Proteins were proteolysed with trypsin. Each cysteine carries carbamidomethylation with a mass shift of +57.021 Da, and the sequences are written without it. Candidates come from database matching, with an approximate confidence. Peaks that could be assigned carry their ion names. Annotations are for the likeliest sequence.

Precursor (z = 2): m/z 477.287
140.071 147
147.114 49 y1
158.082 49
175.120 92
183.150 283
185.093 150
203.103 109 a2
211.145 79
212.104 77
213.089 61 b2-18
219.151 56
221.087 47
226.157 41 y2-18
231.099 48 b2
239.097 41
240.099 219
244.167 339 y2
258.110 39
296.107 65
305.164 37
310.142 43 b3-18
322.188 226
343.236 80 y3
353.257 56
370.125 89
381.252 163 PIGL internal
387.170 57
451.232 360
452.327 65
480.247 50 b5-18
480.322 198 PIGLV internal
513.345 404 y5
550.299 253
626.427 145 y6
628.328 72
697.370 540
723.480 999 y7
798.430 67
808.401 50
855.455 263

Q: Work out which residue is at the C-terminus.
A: That is lysine (K).

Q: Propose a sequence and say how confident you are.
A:
- ETPIGLVPK [secure]